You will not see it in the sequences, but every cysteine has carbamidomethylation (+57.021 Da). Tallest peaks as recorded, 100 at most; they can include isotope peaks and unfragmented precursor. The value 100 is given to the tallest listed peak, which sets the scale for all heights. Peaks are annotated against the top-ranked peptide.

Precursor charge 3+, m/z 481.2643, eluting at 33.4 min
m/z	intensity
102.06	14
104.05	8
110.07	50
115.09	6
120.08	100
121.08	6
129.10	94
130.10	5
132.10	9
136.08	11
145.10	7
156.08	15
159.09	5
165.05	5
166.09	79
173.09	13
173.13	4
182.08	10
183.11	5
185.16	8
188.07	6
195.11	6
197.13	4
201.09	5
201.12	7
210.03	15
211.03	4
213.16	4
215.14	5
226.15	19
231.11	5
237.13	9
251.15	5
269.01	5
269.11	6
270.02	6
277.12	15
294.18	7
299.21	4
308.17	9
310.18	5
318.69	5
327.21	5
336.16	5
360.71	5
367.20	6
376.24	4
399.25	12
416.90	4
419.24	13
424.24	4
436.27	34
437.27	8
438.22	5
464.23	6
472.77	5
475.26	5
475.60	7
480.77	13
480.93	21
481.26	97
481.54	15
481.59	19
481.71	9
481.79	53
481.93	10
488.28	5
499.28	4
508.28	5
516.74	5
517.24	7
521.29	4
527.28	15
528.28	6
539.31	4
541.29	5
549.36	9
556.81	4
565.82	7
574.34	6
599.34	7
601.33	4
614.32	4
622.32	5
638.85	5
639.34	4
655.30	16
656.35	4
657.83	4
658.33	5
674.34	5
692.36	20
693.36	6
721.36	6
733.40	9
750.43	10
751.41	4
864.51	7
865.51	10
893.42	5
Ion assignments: 166.09: y1, 692.36: y6, 893.42: y8, 299.21: b3, 436.27: b4, 549.36: b5, 318.69: b6^2+, 750.43: b7, 424.24: b8^2+, 488.28: b9^2+, 574.34: b11^2+, 638.85: b12^2+, 277.12: y2-H2O, 674.34: y6-H2O, 438.22: y8-H2O^2+, 183.11: b2-NH3, 419.24: b4-NH3, 310.18: b6-NH3^2+, 733.40: b7-NH3, 367.20: b7-NH3^2+, 565.82: b11-NH3^2+, 475.26: precursor-H2O^3+, 475.60: precursor-NH3^3+, 481.26: precursor^3+, 145.10: TA-CO internal, 173.09: TA internal, 173.13: IS-CO internal, 201.09: AE internal, 201.12: IS internal, 226.15: PK internal, 237.13: VH internal, 251.15: HI internal, 308.17: AVH internal, 527.28: PKTAE internal, 102.06: imm E, 110.07: imm H, 120.08: imm F, 121.08: imm F 13C, 437.27: b4 13C, 481.59: precursor^3+ 13C, 481.93: precursor^3+ 13C2, 639.34: b12^2+ 13C, 693.36: y6 13C
Sequence: KAVHISNPKTAEF
Est. probability: 0.99
Mods: none | Molecular formula: C65H104N18O19 | Precursor error: -1.0 ppm | Matched intensity: 56% | Neutral mass: 1440.771 Da

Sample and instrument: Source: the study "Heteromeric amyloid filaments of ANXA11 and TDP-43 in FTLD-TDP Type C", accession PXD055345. Sample from Homo sapiens. Recorded for this sample: material: prefrontal cortex, sarkosyl-insoluble filament extract; clinical group: FTLD-TDP type C; extract: sarkosyl-insoluble, chymotrypsin digest; fraction: 3. The enzyme used for digestion was chymotrypsin. Mass spectrometer Q Exactive Plus, fragmentation HCD.